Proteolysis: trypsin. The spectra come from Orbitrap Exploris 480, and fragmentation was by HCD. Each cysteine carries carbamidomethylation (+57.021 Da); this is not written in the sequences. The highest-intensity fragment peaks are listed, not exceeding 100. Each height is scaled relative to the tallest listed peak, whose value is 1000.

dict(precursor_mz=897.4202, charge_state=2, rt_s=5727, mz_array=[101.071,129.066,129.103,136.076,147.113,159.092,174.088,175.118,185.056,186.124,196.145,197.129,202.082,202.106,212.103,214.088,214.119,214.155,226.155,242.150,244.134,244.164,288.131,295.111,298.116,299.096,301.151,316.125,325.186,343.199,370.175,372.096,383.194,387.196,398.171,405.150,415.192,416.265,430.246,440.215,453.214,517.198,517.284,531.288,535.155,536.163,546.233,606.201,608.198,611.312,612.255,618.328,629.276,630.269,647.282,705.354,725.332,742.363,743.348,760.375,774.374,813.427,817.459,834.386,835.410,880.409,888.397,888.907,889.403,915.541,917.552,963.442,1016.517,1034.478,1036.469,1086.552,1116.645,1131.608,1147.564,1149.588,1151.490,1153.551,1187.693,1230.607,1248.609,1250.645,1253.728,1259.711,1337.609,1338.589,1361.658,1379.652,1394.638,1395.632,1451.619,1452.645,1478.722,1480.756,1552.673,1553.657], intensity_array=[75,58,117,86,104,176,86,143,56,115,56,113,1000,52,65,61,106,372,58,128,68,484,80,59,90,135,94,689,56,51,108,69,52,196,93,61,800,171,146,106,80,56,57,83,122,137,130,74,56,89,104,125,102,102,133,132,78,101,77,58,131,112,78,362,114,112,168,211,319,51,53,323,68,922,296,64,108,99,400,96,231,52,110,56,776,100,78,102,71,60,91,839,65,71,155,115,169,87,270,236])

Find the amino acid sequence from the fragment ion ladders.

Precursor at m/z 897.4202 and 2+, hence neutral mass 1792.826 Da.

y ions in order from the C-terminus, measured from water plus a proton (19.018):
y1 147.113: +128.095 = K
y2 244.164: +97.051 = P
y3 430.246: +186.082 = W
y4 517.284: +87.038 = S
y5 618.328: +101.044 = T
y6 705.354: +87.026 = S
y7 834.386: +129.032 = E
y8 963.442: +129.056 = E
y9 1034.478: +71.036 = A
y10 1147.564: +113.086 = L/I
y11 1248.609: +101.045 = T
y12 1379.652: +131.043 = M
y13 1478.722: +99.070 = V
Gap from the last y ion to MH+: 315.11 = a gap that could be E + W

b series, reading in from the N-terminus, initial value a proton (1.007):
b2 202.082: +201.075 = a gap that could be N + S
b3 316.125: +114.043 = N
b4 415.192: +99.067 = V
b5 546.233: +131.041 = M
b6 647.282: +101.049 = T
b7 760.375: +113.093 = L/I

These steps get as far as [201.075 Da]NVMTLAEESTSWPK, leaving the gaps open. Read L as L or I.

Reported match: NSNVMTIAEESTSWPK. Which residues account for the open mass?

NS weighs 201.075, for the gap of 201.075.
Peptide mass: 1792.830 Da (calculated).

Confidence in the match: 0.99
Fragment assignments: 129.103 [y1-H2O]; 147.113 [y1]; 159.092 [imm W]; 174.088 [a2]; 185.056 [b2-NH3]; 186.124 [int. NV-CO]; 202.082 [b2]; 214.119 [int. NV]; 226.155 [y2-H2O]; 244.164 [y2]; 288.131 [a3]; 298.116 [b3-H2O]; 299.096 [b3-NH3]; 301.151 [int. SNV]; 316.125 [b3]; 387.196 [a4]; 398.171 [b4-NH3]; 415.192 [b4]; 430.246 [y3]; 517.284 [y4]; 546.233 [b5]; 618.328 [y5]; 629.276 [b6-H2O]; 647.282 [b6]; 705.354 [y6]; 742.363 [b7-H2O]; 743.348 [b7-NH3]; 760.375 [b7]; 834.386 [y7]; 888.907 [precursor-NH3++]; 889.403 [precursor-NH3++ isotope]; 963.442 [y8]; 1034.478 [y9]; 1147.564 [y10]; 1230.607 [y11-H2O]; 1248.609 [y11]; 1361.658 [y12-H2O]; 1379.652 [y12]; 1478.722 [y13]